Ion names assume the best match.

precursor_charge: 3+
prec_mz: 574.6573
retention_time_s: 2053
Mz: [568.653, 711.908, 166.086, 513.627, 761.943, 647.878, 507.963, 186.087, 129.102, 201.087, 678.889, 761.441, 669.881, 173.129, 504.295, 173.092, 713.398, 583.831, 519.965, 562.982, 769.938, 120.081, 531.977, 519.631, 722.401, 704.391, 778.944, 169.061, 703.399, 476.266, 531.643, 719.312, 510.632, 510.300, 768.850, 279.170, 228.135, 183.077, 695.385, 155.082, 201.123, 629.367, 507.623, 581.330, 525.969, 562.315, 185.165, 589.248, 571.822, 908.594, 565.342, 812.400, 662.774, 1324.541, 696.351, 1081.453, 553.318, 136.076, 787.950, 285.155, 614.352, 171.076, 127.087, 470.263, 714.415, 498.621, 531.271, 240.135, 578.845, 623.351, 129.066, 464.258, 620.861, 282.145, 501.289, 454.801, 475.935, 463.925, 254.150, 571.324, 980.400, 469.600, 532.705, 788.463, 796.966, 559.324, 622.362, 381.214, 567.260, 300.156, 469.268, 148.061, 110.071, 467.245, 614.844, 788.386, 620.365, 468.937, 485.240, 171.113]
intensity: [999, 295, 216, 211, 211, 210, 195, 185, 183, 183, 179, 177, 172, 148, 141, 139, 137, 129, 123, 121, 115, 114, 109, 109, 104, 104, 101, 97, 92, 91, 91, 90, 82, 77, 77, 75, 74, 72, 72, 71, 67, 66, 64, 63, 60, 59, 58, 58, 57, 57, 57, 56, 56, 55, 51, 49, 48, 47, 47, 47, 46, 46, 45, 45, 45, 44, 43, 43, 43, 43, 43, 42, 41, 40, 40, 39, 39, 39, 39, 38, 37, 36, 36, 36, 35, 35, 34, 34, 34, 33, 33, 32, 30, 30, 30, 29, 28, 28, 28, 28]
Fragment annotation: [(120.081, "F immonium"), (166.086, "y1"), (171.113, "internal AV"), (173.092, "a2"), (173.129, "internal SL-CO"), (183.077, "b2-H2O"), (201.087, "b2"), (201.123, "internal SL"), (228.135, "internal VQ"), (279.170, "y2"), (282.145, "b3-H2O"), (300.156, "b3"), (507.963, "y13 3+"), (531.643, "y14 3+"), (531.977, "y14 3+ isotope"), (562.315, "b10-H2O 2+"), (568.653, "prec-H2O 3+"), (571.324, "b10 2+"), (581.330, "y5"), (583.831, "y10 2+"), (647.878, "y11 2+"), (669.881, "b12-H2O 2+"), (678.889, "b12 2+"), (696.351, "y6"), (703.399, "y12-NH3 2+"), (711.908, "y12 2+"), (713.398, "b13-H2O 2+"), (722.401, "b13 2+"), (761.441, "y13 2+"), (761.943, "y13 2+ isotope"), (769.938, "b14-H2O 2+"), (778.944, "b14 2+"), (787.950, "y14-H2O 2+"), (796.966, "y14 2+")]
Peptide call: EAVQKSRKVDSKSLF (0.99)
Modified residues: none
Formula: C75H128N22O24
Calculated monoisotopic mass: 1720.9472 Da
Intensity explained: 55%
Bond coverage: 10 of 14
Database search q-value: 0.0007
Protein: Carbamoyl-phosphate synthase [ammonia], mitochondrial (CPS1, P31327)
Residues: 1475-1489
Protein's organism: Homo sapiens
Observed mass: 1720.950 Da

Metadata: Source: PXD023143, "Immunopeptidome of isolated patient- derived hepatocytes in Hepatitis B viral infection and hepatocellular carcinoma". The biological material was derived from Homo sapiens. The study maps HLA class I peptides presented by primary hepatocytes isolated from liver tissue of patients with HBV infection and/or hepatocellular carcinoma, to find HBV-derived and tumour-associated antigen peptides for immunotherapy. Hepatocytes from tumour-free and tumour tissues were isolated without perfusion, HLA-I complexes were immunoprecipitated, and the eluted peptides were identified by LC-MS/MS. Sample details: extract: HLA-I bound peptides (immunoprecipitation). Peptides analyzed as is, no protease digest. MS2 spectra: HCD, acquired on Orbitrap Fusion Lumos.